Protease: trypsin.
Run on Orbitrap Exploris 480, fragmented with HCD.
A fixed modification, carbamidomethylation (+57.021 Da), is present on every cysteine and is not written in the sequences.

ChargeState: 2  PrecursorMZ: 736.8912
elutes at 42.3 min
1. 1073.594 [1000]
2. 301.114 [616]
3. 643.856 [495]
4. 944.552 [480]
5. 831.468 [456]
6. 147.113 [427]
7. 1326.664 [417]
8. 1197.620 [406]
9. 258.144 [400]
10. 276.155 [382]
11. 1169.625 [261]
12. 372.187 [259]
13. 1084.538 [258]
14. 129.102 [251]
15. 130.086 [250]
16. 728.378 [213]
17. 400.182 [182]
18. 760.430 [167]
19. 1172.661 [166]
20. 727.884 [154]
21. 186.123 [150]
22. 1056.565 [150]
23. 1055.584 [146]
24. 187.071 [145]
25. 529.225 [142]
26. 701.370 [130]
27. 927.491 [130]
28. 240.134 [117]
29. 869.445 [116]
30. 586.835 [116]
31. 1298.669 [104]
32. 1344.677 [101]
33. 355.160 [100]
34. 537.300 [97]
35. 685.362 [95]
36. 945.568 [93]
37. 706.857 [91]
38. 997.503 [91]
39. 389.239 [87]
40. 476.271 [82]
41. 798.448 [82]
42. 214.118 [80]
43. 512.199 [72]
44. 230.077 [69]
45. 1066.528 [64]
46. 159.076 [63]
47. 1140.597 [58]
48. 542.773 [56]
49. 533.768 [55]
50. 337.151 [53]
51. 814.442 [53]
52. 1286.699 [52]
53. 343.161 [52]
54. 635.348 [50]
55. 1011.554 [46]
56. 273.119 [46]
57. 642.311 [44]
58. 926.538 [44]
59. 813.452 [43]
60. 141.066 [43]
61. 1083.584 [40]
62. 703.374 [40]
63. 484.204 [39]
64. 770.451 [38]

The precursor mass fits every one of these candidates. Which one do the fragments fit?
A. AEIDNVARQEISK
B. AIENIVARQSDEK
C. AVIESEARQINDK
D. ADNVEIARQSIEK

Which one? D, ADNVEIARQSIEK.

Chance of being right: 99%
Marked peaks: 129.102 [y1-H2O], 130.086 [y1-NH3], 147.113 [y1], 159.076 [a2], 186.123 [internal NV-CO], 187.071 [b2], 214.118 [internal NV], 230.077 [internal DN], 258.144 [y2-H2O], 273.119 [a3], 276.155 [y2], 301.114 [b3], 343.161 [internal NVE], 372.187 [a4], 389.239 [y3], 400.182 [b4], 476.271 [y4], 512.199 [b5-NH3], 529.225 [b5], 533.768 [b10-H2O^2], 537.300 [y9^2], 542.773 [b10^2], 586.835 [y10^2], 635.348 [y11-NH3^2], 642.311 [b6], 643.856 [y11^2], 701.370 [y12^2], 727.884 [precursor-H2O^2], 728.378 [precursor-NH3^2], 760.430 [y6], 813.452 [y7-H2O], 814.442 [y7-NH3], 831.468 [y7], 869.445 [b8], 926.538 [y8-H2O], 944.552 [y8], 997.503 [b9], 1055.584 [y9-H2O], 1056.565 [y9-NH3], 1066.528 [b10-H2O], 1073.594 [y9], 1084.538 [b10], 1169.625 [a11], 1172.661 [y10], 1197.620 [b11], 1286.699 [y11], 1298.669 [a12], 1326.664 [b12]